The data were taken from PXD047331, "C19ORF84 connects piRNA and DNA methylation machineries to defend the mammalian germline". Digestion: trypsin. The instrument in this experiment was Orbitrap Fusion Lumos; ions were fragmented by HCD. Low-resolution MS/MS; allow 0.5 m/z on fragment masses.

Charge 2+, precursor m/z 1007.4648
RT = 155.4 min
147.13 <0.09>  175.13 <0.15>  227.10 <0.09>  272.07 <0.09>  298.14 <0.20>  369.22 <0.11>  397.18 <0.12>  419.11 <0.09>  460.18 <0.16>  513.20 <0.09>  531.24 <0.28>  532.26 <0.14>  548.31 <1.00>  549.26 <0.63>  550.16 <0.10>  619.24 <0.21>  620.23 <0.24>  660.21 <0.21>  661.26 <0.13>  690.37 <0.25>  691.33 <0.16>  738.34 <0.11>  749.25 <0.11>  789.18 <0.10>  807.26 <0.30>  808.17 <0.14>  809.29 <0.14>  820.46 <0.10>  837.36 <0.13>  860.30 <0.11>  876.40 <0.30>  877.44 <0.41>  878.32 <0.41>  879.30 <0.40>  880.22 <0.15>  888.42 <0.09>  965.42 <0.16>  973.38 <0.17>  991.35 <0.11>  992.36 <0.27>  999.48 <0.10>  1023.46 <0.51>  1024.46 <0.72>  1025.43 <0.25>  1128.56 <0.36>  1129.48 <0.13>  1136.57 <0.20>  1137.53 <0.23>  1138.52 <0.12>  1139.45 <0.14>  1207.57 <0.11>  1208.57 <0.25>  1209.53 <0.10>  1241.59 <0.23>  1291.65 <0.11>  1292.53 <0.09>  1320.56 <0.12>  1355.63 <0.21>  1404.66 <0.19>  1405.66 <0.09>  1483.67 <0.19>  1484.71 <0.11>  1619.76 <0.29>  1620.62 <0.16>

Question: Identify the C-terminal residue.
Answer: Arginine, symbol R.

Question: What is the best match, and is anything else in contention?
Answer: [Acetyl]-SAGSDAEM[Oxidation]AIFGEAAPYLR (prob. 0.99)

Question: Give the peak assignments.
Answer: 175.13: y1+ | 548.31: y4+ | 619.24: y5+ | 690.37: y6+ | 876.40: y8+ | 1023.46: y9+ | 1136.57: y10+ | 1207.57: y11+ | 1483.67: y13+ | 460.18: b5+ | 660.21: b7+ | 807.26: b8+ | 878.32: b9+ | 991.35: b10+ | 513.20: b6-H2O+ | 789.18: b8-H2O+ | 860.30: b9-H2O+ | 973.38: b10-H2O+ | 531.24: b6+ or y4-NH3+ | 808.17: b8+ isotope | 1484.71: y13+ isotope

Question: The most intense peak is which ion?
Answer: For m/z 548.31, the assignment is y4+: the last 4 residues (PYLR), charge 1+.

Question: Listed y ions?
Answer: y1, y4, y5, y6, y8, y9, y10, y11 and y13.

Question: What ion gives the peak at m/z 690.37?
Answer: m/z 690.37: y6+, the last 6 residues (AAPYLR), charge 1+.

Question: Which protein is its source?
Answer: Myosin-8 (Myh8, P13542), residues 2 to 20.